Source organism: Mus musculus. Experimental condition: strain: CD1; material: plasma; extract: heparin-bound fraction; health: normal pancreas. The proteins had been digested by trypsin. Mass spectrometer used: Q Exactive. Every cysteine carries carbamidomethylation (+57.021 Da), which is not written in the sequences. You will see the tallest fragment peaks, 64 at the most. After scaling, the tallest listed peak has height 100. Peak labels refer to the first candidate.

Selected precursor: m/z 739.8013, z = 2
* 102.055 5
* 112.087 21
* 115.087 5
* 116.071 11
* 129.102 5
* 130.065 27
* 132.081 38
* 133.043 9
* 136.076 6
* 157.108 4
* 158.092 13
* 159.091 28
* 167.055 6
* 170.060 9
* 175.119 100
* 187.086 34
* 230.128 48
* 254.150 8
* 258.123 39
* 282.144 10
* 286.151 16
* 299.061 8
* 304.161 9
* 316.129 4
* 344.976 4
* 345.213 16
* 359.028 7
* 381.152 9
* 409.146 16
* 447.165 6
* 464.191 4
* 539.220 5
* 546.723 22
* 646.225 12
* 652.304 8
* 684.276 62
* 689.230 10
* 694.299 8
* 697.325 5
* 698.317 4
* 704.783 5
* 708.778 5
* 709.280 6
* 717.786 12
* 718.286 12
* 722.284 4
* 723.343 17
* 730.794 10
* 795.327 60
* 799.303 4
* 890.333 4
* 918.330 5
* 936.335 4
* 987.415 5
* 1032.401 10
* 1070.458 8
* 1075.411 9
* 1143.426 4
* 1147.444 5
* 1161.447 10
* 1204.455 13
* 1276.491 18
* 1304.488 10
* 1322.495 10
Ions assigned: 175.119 is y1, 304.161 is y2, 464.191 is y3, 684.276 is y5, 799.303 is y6, 1070.458 is y9, 258.123 is b2, 409.146 is b3, 795.327 is b7, 1304.488 is b11, 157.108 is y1-H2O, 158.092 is y1-NH3, 286.151 is y2-H2O, 447.165 is y3-NH3, 1204.455 is y10-NH3, 230.128 is a2, 381.152 is a3, 1276.491 is a11, 730.794 is precursor-H2O++, 102.055 is immonium E, 112.087 is immonium R-NH3, 133.043 is immonium C(cam), 136.076 is immonium Y, 159.091 is immonium W
Proposed peptide: AWEGTLDGYCER with a sodium ion in place of a proton (+21.982 Da); the site is not settled (confidence 0.90)
Observed mass: 1477.588 Da